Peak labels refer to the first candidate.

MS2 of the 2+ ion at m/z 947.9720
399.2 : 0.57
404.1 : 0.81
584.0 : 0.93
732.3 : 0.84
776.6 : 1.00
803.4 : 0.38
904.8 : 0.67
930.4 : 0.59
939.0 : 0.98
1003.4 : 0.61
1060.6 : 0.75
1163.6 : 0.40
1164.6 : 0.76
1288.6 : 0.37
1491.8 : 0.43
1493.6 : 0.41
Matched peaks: p-H2O 2+ (939.0) | y7 (732.3) | y4 (404.1) | y10 (1003.4) | b14 (1491.8) | b11 (1163.6) | y8 (803.4) | y13 (1288.6)
What it could be: {"QTTLYDAVSLAAQETAGR": "90%"}
Theoretical neutral mass: 1893.9432 Da; Bond coverage: 5 of 17; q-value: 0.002; Protein match: VWFA-related domain-containing protein (dsmv_0693, S7UUE8); Location: 290-307; Species: Desulfococcus multivorans; Measured neutral mass: 1893.929 Da

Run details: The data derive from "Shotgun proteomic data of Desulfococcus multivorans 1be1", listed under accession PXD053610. Sample source (organism): Desulfococcus multivorans DSM 2059. Proteogenomic study of how Desulfobacteraceae sulfate-reducing bacteria achieve nutritional versatility. Desulfococcus multivorans 1be1 was grown on many single substrates (17 conditions), and whole-cell soluble proteomes from three biological replicates per substrate were profiled by shotgun LC-MS/MS to find substrate-specific and constitutive proteins. Sample details: strain: 1be1 (DSM 2059); material: cells; extract: whole-cell lysate, tryptic digest (soluble proteins, shotgun). Cleavage enzyme: trypsin. Data were collected on Bruker Daltonics amaZon series. MS2 resolution: low (0.5 m/z tolerance).